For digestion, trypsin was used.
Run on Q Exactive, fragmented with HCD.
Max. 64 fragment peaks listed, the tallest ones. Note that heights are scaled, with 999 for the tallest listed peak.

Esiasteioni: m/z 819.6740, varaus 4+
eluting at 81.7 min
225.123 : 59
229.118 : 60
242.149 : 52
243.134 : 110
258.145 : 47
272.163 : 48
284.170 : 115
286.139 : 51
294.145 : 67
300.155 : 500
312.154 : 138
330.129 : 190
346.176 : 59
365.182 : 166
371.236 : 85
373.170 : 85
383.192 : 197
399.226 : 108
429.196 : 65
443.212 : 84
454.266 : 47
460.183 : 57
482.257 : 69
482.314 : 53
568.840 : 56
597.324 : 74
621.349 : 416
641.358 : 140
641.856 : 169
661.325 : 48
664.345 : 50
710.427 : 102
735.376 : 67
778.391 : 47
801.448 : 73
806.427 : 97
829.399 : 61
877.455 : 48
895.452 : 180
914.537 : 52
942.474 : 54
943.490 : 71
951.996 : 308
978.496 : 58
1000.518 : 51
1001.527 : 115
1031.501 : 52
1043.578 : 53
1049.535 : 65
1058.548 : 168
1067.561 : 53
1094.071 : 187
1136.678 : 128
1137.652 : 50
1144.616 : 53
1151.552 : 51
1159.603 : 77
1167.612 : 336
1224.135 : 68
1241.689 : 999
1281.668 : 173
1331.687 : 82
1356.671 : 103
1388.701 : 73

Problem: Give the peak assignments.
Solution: 284.170 (y2) | 482.314 (y4) | 597.324 (y5) | 710.427 (y6) | 1067.561 (y9) | 1331.687 (y11) | 895.452 (y15^2) | 951.996 (y16^2) | 1001.527 (y17^2) | 1058.548 (y18^2) | 1094.071 (y19^2) | 1167.612 (y20^2) | 1224.135 (y21^2) | 1281.668 (y22^2) | 1388.701 (y24^2) | 1049.535 (y28^3) | 243.134 (b2) | 829.399 (b8) | 942.474 (b9) | 943.490 (y16-NH3^2) | 225.123 (b2-H2O) | 312.154 (b3-H2O) | 383.192 (b4-H2O) | 482.257 (b5-H2O) | 1356.671 (b13-NH3) | 258.145 (SAV internal) | 272.163 (LSA internal) | 286.139 (AVD internal) | 330.129 (DVD internal) | 373.170 (SAVD internal) | 429.196 (VDVD internal) | 443.212 (DVDI internal)

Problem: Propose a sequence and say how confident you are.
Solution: ELSAVDVDIFANVITNDKYTDELLDVVHK (prob. 0.99)

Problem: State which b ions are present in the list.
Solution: b2, b8 and b9.